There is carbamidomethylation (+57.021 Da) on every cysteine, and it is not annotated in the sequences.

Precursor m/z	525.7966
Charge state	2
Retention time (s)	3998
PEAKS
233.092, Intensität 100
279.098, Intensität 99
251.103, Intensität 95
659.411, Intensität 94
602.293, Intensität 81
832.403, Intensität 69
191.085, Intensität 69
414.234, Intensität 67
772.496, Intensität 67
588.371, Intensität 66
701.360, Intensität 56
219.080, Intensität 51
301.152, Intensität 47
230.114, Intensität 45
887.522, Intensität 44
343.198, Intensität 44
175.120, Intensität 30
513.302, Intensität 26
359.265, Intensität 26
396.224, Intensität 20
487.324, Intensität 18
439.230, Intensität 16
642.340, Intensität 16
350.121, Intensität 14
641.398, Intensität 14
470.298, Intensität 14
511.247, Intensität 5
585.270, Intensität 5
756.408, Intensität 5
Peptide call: YDIATQLVK
Reliability: 0.99
Not ruled out: n/a
Modifications: none
Formula: C48H79N11O15
Calculated monoisotopic mass: 1049.5757 Da
Precursor error: +2.8 ppm
From protein: Hemopexin (hpxb, A0A1S3MVQ2)
Residues: 179-187
Precursor neutral mass: 1049.579 Da
Termini: one end was not made by the enzyme
Order taken from the database: L7-K9
Ions assigned:
m/z 230.11: int(TQ)
m/z 251.10: a2
m/z 279.10: b2
m/z 301.15: int(ATQ)
m/z 343.20: int(TQL)
m/z 359.27: y3
m/z 414.23: int(IATQ)
m/z 470.30: y4-NH3
m/z 487.32: y4
m/z 588.37: y5
m/z 641.40: y6-H2O
m/z 659.41: y6
m/z 772.50: y7
m/z 887.52: y8

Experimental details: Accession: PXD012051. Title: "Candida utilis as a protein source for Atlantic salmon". The origin of the sample is Salmo salar. The sample: material: blood plasma. The digest was prepared with trypsin. The data come from Q Exactive.